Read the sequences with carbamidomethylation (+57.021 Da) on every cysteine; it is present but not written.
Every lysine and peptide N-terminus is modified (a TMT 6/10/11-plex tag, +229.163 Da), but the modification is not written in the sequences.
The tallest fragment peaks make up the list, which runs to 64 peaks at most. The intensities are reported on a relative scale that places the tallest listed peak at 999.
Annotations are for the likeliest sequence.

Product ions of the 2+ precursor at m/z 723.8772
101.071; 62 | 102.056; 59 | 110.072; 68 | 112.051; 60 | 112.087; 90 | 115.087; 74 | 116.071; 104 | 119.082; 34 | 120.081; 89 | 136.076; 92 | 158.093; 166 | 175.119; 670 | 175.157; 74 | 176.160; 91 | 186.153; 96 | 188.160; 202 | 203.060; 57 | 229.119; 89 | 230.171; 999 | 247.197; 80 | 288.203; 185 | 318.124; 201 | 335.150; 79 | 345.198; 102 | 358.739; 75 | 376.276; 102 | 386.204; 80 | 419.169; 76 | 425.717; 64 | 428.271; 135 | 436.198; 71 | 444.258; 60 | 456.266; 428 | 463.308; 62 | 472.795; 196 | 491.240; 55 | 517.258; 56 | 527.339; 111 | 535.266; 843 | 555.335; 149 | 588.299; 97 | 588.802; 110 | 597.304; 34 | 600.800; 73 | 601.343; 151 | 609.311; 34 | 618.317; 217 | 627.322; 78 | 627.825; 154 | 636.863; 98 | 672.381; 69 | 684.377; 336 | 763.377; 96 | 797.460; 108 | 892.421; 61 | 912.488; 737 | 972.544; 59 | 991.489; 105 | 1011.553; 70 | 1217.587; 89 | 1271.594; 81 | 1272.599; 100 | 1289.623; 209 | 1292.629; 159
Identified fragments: 175.119 y1 +R | 335.150 y2 +C | 436.198 y3 +T | 535.266 y4 +V | 763.377 y6 +LD | 892.421 y7 +E | 991.489 y8 +V | 456.266 b2 +PE | 555.335 b3 +V | 684.377 b4 +E | 797.460 b5 +L | 912.488 b6 +D | 1011.553 b7 +V | 158.093 y1-NH3 | 318.124 y2-NH3 | 419.169 y3-NH3 | 517.258 y4-H2O | 428.271 a2 | 527.339 a3 | 229.119 int(EV) | 102.056 immonium E | 112.087 immonium R-NH3 | 230.171 intact tag
Candidate: PEVELDVTCR (99%)
Modifications: only the fixed ones
Monoisotopic mass: 1445.7387 Da
Intensity explained: 59%
Bond coverage: 8 of 9
From protein: Titin (Ttn, A2ASS6)
Residues: 19695-19704
Species: Mus musculus
Measured neutral mass: 1445.740 Da
Order not fixed by the main ion series: P1-E2

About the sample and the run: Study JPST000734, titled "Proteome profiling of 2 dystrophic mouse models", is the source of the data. Biological source: Mus musculus. For digestion, trypsin was used. Spectra from Q Exactive, fragmentation method HCD.